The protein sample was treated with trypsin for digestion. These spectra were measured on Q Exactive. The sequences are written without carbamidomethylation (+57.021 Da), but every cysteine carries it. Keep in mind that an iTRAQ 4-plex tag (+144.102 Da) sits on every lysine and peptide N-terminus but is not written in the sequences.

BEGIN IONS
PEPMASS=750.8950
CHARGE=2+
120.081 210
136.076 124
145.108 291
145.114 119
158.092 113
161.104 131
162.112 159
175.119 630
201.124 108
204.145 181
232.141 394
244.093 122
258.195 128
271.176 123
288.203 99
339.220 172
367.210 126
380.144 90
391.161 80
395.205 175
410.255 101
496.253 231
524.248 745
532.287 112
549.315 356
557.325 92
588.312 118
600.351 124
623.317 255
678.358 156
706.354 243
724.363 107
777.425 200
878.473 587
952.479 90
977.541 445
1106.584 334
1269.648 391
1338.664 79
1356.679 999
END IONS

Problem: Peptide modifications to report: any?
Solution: No, none.

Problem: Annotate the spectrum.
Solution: 120.081 (immonium F), 136.076 (immonium Y), 145.108 (cleaved tag), 158.092 (y1-NH3), 175.119 (y1), 201.124 (int. VT), 204.145 (a1), 232.141 (b1), 244.093 (int. EN), 271.176 (y2-NH3), 288.203 (y2), 367.210 (a2), 391.161 (int. ENF), 395.205 (b2), 496.253 (a3), 524.248 (b3), 532.287 (y4-NH3), 549.315 (y4), 623.317 (b4), 678.358 (y5), 706.354 (b5-H2O), 724.363 (b5), 777.425 (y6), 878.473 (y7), 952.479 (b7), 977.541 (y8), 1106.584 (y9), 1269.648 (y10)

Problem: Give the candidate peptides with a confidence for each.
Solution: SYEVTVENFLR (0.99)

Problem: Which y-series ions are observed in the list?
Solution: y1, y2, y4, y5, y6, y7, y8, y9 and y10.

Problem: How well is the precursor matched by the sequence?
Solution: The calculated m/z comes out at 750.8944, for an error of +0.8 ppm.

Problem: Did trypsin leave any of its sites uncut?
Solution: No, none.

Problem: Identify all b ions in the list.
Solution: b1, b2, b3, b4, b5 and b7.